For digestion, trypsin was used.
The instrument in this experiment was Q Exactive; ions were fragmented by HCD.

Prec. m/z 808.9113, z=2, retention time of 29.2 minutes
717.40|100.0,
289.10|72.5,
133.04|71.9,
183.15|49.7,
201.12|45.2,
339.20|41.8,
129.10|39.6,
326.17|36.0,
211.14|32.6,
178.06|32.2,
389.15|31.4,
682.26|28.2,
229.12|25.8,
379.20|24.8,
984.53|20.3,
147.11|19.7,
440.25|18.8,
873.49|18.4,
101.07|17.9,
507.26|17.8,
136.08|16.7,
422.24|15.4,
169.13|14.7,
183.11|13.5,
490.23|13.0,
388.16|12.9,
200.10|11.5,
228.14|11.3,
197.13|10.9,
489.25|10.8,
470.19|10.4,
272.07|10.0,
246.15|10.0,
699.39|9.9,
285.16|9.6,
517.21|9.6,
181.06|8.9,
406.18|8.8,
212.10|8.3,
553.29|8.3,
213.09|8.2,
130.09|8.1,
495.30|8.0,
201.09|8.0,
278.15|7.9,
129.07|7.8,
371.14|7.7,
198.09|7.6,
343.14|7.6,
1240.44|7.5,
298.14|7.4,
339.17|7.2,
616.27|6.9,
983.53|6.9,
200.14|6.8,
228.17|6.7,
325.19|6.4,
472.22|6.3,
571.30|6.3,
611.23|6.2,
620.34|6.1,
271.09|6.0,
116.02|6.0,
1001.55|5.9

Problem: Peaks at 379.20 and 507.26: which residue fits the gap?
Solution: Gap: 128.06 | Match: glutamine (Q) | Residue mass: 128.06

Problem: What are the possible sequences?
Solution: DLC(+57.02)QVQGVPLQTMK 99%

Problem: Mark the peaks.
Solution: 717.40 is y6+, 133.04 is imm. C(cam), 201.12 is a2+, 339.20 is internal-PLQ, 129.10 is y1-H2O+, 389.15 is b3+, 229.12 is b2+, 379.20 is y3+, 984.53 is y9-NH3+, 147.11 is y1+, 440.25 is internal-PLQT, 873.49 is y8+, 101.07 is imm. Q, 507.26 is y4+, 490.23 is y4-NH3+, 388.16 is internal-C(+57.02)QV, 489.25 is y4-H2O+, 699.39 is y6-H2O+, 285.16 is internal-VQG, 517.21 is b4+, 130.09 is y1-NH3+, 278.15 is y2+, 371.14 is b3-H2O+, 616.27 is b5+, 983.53 is y9-H2O+, 620.34 is y5+, 1001.55 is y9+

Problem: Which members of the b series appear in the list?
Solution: b2, b3, b4 and b5.

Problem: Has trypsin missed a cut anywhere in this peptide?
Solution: No.

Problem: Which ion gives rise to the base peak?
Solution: The annotation at m/z 717.40 is y6+, which stands for the last 6 residues (PLQTMK), charge 1+.